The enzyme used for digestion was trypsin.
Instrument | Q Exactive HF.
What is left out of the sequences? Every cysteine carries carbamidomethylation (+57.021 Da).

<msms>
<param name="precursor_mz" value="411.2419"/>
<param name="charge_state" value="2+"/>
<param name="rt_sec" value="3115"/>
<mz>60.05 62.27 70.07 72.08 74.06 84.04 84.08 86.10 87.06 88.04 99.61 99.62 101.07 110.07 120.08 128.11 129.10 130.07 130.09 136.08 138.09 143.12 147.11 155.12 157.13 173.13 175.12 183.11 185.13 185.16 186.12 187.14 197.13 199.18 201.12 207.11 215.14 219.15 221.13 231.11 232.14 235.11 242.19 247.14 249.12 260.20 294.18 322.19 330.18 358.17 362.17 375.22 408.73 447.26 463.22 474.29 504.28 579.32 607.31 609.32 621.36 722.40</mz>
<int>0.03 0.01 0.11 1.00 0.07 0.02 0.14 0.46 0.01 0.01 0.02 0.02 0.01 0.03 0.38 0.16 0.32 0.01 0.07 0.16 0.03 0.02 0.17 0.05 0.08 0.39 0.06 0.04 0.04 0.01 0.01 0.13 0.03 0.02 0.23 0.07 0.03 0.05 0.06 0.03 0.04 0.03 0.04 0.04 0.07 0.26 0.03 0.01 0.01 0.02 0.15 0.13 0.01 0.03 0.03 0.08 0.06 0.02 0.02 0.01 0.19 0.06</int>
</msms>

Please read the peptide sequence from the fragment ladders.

For the precursor at m/z 411.2419 in charge state 2+, the neutral mass is 820.469 Da.

y ladder, read from the C-terminal end, beginning with water plus a proton (19.018):
y1 147.11: +128.09 = K
y2 260.20: +113.09 = L/I
y3 375.22: +115.02 = D
y4 474.29: +99.07 = V
y5 621.36: +147.07 = F
y6 722.40: +101.04 = T
End of the y ladder to MH+: 99.08 = V

The b series goes from the N-terminus, and its starting value is a proton (1.007):
b2 201.12: +200.11 = a gap that may be L/I + S, or T + V (this step gives no order)
b4 447.26: +246.14 = a gap that may be F + V (this step gives no order)
Step from the last b ion to MH+ less water: 356.21 = a gap that this step does not resolve

Assigned peptide VTFVDLK, theoretical mass 820.469 Da. Caveat: nothing in these steps tells L from I.

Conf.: confident, 99%
Peaks accounted for:
ion	m/z
immonium V	72.08
immonium T	74.06
immonium K-NH3	84.08
immonium L/I	86.10
immonium D	88.04
immonium F	120.08
y1-H2O	129.10
y1-NH3	130.09
y1	147.11
a2	173.13
b2-H2O	183.11
b2	201.12
int FV-CO	219.15
int TF-CO	221.13
int TF-H2O	231.11
y2-H2O	242.19
int FV	247.14
int TF	249.12
y2	260.20
b3-H2O	330.18
int FVD	362.17
y3	375.22
b4	447.26
int TFVD	463.22
y4	474.29
y5	621.36
y6	722.40